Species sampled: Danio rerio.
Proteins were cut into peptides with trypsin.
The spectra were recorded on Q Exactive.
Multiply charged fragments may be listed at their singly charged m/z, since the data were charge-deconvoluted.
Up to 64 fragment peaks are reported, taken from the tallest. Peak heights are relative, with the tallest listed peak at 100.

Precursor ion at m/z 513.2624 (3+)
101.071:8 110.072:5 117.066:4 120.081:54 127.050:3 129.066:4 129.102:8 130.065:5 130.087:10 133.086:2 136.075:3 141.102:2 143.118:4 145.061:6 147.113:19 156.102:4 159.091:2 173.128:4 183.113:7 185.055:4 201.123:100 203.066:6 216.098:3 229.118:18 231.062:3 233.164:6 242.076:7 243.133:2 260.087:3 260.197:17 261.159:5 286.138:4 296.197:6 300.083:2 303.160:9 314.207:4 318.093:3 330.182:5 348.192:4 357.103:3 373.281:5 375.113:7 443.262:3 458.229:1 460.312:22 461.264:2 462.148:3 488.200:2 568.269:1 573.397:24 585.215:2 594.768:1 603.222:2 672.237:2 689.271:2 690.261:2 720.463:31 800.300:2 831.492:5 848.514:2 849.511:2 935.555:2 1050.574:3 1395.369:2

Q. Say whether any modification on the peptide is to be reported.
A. None.

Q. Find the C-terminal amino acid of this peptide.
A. Lysine (K).

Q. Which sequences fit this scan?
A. DLGSDDSQFLSLLK
Match probability: 99%

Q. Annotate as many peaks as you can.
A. y1 (147.113), y2 (260.197), y3 (373.281), y4 (460.312), y5 (573.397), y6 (720.463), y7 (848.514), y8 (935.555), y9 (1050.574), b2 (229.118), b3 (286.138), b5 (488.200), b6 (603.222), b7 (690.261), y1-H2O (129.102), y1-NH3 (130.087), y7-NH3 (831.492), b6-H2O (585.215), b7-H2O (672.237), b8-H2O (800.300), a2 (201.123), int. GS-CO (117.066), int. GS-H2O (127.050), int. GS (145.061), int. SD-H2O (185.055), int. SD (203.066), int. SQ (216.098), int. DD (231.062), int. FL-CO (233.164), int. GSD-H2O (242.076), int. GSD (260.087), int. FL (261.159), int. LSL-H2O (296.197), int. SDD-H2O (300.083), int. LSL (314.207), int. SDD (318.093), int. FLS-H2O (330.182), int. FLS (348.192), int. GSDD (375.113), immonium Q (101.071), immonium F (120.081), y7 M+1 (849.511)